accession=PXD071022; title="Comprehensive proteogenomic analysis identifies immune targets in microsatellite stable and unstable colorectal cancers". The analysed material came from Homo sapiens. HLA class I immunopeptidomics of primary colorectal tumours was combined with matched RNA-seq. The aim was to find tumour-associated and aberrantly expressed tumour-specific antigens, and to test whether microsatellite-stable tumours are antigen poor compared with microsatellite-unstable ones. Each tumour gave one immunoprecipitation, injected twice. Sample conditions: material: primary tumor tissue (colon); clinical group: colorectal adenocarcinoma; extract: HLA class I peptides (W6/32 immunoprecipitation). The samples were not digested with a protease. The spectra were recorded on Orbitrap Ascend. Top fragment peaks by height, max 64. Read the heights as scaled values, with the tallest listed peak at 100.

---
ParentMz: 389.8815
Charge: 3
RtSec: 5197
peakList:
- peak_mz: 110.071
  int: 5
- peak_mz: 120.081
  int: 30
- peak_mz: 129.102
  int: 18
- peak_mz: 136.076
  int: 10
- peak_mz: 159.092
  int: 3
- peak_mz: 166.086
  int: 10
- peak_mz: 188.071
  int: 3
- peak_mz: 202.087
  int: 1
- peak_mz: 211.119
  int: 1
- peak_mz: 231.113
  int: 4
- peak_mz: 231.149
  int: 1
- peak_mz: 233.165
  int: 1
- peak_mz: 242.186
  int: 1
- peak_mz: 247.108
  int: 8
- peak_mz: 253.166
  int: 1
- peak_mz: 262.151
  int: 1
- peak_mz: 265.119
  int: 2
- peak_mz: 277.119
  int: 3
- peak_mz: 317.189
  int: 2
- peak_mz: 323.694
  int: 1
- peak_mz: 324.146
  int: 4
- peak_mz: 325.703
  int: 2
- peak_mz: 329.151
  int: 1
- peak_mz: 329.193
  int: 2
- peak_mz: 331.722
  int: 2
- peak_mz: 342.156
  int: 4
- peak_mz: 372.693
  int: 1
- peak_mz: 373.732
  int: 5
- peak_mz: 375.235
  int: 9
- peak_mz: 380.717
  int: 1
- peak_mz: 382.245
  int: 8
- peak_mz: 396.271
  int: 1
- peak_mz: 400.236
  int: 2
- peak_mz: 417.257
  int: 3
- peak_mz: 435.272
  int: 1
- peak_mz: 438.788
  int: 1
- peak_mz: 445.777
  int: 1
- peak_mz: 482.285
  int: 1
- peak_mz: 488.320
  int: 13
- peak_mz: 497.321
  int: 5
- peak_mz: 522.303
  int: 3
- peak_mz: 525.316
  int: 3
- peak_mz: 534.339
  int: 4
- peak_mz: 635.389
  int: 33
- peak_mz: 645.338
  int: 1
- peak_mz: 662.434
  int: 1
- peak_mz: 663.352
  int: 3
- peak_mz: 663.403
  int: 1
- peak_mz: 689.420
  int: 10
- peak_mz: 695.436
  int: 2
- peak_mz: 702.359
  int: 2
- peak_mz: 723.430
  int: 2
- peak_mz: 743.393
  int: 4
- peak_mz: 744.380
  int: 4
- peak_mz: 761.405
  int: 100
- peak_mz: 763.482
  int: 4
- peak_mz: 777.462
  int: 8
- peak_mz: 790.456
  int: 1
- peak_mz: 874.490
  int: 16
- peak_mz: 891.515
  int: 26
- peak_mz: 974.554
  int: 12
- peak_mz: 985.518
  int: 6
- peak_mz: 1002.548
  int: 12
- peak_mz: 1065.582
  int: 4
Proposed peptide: RSRVFDLQF
Est. probability: 99%
Calculated monoisotopic mass: 1166.6196 Da
Backbone bonds with an ion: 4 of 8
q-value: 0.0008
Protein match: Condensin complex subunit 2 (NCAPH, Q15003)
Position in protein: 69-77
Taxon: Homo sapiens
Neutral mass: 1166.623 Da
Stretches of unproven order: R1-F5
What each peak is: 120.081 -> immonium F, 166.086 -> y1, 277.119 -> y2-NH3, 323.694 -> b5++, 372.693 -> b6-NH3++, 482.285 -> b4-NH3, 743.393 -> b6-H2O, 744.380 -> b6-NH3, 761.405 -> b6, 874.490 -> b7, 974.554 -> a8, 985.518 -> b8-NH3, 1002.548 -> b8
Probably mixed in: EYIKFLRSI/3 at m/z 390.23, with 375.235 -> y3, 488.320 -> y4, 635.389 -> y5, 763.482 -> y6